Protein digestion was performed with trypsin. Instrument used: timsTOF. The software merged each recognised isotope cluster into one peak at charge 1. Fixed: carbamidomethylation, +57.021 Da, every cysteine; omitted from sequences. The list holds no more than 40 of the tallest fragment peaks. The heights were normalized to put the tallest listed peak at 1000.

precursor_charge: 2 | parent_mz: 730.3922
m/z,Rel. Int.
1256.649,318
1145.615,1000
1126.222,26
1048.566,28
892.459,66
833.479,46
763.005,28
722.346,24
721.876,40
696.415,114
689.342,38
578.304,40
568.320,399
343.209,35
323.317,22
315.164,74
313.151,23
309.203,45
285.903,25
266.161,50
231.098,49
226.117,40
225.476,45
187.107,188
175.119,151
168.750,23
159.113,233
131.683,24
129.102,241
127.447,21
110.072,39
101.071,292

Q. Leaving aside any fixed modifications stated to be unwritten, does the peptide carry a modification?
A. No reportable modification.

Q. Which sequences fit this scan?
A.
1) SVQPQSHKPQPAR, high, 99%

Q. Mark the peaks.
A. 101.071: imm. Q; 110.072: imm. H; 159.113: a2; 175.119: y1; 187.107: b2; 226.117: int(QP); 266.161: int(HK); 313.151: int(PQS); 315.164: b3; 343.209: y3; 568.320: y5; 578.304: int(PQSHK); 696.415: y6; 721.876: p-NH3++; 833.479: y7; 892.459: b8; 1048.566: y9; 1145.615: y10; 1256.649: y11-NH3

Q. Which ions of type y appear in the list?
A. y1, y3, y5, y6, y7, y9 and y10.

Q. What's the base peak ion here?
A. m/z 1145.615 = y10; the last 10 residues (PQSHKPQPAR), charge 1+.

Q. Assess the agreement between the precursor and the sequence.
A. Calculated m/z 730.3919 implies an error of +0.5 ppm.